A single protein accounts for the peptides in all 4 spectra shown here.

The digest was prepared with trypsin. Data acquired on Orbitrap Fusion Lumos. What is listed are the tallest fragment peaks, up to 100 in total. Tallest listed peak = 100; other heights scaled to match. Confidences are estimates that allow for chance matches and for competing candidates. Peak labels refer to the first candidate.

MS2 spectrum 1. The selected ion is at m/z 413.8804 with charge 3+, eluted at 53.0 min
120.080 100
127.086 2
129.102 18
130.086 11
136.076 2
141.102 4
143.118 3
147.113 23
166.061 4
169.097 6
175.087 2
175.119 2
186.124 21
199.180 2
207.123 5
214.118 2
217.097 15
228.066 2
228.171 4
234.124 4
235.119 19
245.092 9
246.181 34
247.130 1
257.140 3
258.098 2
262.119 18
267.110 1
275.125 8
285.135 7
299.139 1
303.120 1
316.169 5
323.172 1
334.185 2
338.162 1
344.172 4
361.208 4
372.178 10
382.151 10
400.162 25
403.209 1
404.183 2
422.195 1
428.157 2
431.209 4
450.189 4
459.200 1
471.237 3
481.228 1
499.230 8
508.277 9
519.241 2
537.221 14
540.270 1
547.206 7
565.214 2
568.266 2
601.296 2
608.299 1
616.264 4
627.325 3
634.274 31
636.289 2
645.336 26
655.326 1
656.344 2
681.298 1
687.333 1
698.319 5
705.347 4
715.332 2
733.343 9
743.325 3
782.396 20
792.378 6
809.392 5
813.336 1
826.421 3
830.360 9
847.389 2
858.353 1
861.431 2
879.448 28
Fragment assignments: 147.11 = y1; 246.18 = y2; 361.21 = y3; 508.28 = y4; 645.34 = y5; 323.17 = y5(2+); 782.40 = y6; 879.45 = y7; 262.12 = b2; 129.10 = y1-H2O; 130.09 = y1-NH3; 228.17 = y2-H2O; 627.33 = y5-H2O; 245.09 = b2-NH3; 715.33 = b6-NH3; 431.21 = b7-H2O(2+); 234.12 = a2; 186.12 = int NV-CO; 207.12 = int PH-CO; 214.12 = int NV; 235.12 = int PH; 247.13 = int HH-CO; 257.14 = int HF-CO; 275.13 = int HH; 285.14 = int HF; 334.19 = int VPH; 372.18 = int PHH; 400.16 = int HFD; 422.20 = int HHF; 499.23 = int HFDV; 537.22 = int HHFD; 634.27 = int PHHFD; 733.34 = int PHHFDV; 120.08 = imm(F)
Candidates: {"FNVPHHFDVK": "confident"}

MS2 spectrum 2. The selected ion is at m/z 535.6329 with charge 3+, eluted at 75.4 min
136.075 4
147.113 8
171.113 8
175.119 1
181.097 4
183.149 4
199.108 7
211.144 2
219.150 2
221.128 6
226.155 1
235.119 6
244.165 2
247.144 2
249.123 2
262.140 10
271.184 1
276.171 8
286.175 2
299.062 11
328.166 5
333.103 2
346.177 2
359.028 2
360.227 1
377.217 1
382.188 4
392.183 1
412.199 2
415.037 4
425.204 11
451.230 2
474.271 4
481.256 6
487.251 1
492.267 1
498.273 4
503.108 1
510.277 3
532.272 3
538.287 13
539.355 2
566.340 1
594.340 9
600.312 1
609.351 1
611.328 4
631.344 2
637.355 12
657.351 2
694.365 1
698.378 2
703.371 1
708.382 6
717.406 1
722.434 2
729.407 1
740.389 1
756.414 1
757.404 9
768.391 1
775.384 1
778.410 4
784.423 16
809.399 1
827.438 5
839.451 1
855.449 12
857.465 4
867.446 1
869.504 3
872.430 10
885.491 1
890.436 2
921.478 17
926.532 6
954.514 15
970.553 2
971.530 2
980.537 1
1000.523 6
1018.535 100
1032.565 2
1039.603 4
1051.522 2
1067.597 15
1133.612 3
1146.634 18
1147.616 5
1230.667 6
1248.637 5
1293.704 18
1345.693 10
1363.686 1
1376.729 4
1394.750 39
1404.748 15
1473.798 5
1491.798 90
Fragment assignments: 147.11 = y1; 262.14 = y2; 425.20 = y3; 538.29 = y4; 637.36 = y5; 784.42 = y6; 921.48 = y7; 1018.54 = y8; 1146.63 = y9; 1293.70 = y10; 1394.75 = y11; 1491.80 = y12; 211.14 = b2; 1067.60 = b9; 1000.52 = y8-H2O; 1376.73 = y11-H2O; 1473.80 = y12-H2O; 183.15 = a2; 1039.60 = a9; 171.11 = int PT-CO; 181.10 = int PT-H2O; 199.11 = int PT; 219.15 = int FV-CO; 221.13 = int TF-CO; 226.16 = int KP; 235.12 = int PH; 247.14 = int FV; 249.12 = int TF; 276.17 = int FK; 328.17 = int PTF-H2O; 346.18 = int PTF; 360.23 = int FVL; 377.22 = int TFK; 382.19 = int PHF; 392.18 = int LYD; 474.27 = int PTFK; 481.26 = int PHFV; 594.34 = int PHFVL; 708.38 = int PTFKPH; 757.40 = int PHFVLY; 136.08 = imm(Y)
Candidates: {"IPTFKPHFVLYDK": "confident"}

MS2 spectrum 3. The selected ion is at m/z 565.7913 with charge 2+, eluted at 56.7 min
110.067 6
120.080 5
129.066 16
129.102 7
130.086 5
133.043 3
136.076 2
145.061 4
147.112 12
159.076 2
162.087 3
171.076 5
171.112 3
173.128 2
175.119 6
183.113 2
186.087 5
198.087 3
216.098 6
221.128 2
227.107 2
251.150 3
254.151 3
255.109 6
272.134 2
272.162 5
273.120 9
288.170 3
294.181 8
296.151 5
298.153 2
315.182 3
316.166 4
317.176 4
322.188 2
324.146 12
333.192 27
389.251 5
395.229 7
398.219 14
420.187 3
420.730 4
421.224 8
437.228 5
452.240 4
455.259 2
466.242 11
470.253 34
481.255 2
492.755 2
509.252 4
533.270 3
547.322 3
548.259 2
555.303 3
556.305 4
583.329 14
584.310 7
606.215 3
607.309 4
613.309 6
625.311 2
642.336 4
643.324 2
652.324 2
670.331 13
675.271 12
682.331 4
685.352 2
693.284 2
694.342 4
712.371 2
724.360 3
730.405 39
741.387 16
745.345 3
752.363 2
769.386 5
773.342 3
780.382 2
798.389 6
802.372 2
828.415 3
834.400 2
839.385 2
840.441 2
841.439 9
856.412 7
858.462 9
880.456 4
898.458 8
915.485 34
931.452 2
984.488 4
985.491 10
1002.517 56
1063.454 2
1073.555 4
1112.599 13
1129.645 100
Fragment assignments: 147.11 = y1; 333.19 = y2; 470.25 = y3; 730.41 = y5; 858.46 = y6; 915.49 = y7; 1002.52 = y8; 1073.56 = y9; 129.07 = b2; 216.10 = b3; 273.12 = b4; 798.39 = b8; 129.10 = y1-H2O; 130.09 = y1-NH3; 315.18 = y2-H2O; 316.17 = y2-NH3; 452.24 = y3-H2O; 841.44 = y6-NH3; 421.22 = y6-NH3(2+); 898.46 = y7-NH3; 985.49 = y8-NH3; 492.76 = y8-H2O(2+); 198.09 = b3-H2O; 255.11 = b4-H2O; 643.32 = b7-H2O; 780.38 = b8-H2O; 145.06 = int SG; 159.08 = int AS; 186.09 = int GQ; 251.15 = int LH; 296.15 = int HW-CO; 324.15 = int HW; 398.22 = int FLH; 420.19 = int SGQF; 437.23 = int LHW; 120.08 = imm(F)
Candidates: {"GASGQFLHWK": "confident"}

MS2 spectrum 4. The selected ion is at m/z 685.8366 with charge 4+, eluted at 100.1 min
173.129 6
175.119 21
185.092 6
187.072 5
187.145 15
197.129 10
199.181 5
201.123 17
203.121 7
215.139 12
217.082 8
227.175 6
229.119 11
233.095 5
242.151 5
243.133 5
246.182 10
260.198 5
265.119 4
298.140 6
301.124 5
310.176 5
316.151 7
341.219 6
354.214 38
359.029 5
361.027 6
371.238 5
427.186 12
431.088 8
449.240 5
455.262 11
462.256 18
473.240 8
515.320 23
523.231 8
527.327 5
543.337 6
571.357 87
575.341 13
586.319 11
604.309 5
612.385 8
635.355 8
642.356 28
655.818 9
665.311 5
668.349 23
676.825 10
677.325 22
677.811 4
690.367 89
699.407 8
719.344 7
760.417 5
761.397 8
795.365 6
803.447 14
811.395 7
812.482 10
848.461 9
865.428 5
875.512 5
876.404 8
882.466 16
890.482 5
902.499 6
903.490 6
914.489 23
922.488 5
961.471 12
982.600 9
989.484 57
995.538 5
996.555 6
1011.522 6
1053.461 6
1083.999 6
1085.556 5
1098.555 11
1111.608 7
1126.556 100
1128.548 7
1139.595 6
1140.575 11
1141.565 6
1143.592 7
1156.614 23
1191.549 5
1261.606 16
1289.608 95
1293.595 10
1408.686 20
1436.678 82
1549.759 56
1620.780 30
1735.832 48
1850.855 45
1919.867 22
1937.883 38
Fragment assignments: 246.18 = y2; 462.26 = y4; 575.34 = y5; 690.37 = y6; 803.45 = y7; 890.48 = y8; 876.40 = b8; 989.48 = b9; 1126.56 = b10; 1289.61 = b11; 1436.68 = b12; 1549.76 = b13; 1735.83 = b15; 1850.86 = b16; 1937.88 = b17; 1919.87 = b17-H2O; 1098.56 = a10; 1408.69 = a12; 173.13 = int SI-CO; 187.07 = int AD; 201.12 = int SI; 217.08 = int SE; 229.12 = int ID; 298.14 = int DSI-H2O; 316.15 = int DSI
Candidates: {"GGDMRPYVIHYFLADDSIDISEVK": "confident"}

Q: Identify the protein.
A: DM10 domain-containing protein (g.18644, A0A1B6FPJ2, Cuerna arida).

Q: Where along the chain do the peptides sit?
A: FNVPHHFDVK (20-29), IPTFKPHFVLYDK (77-89), GASGQFLHWK (152-161), GGDMRPYVIHYFLADDSIDISEVK (251-274).

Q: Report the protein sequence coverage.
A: Coverage: 57 of 445 residues, 13%.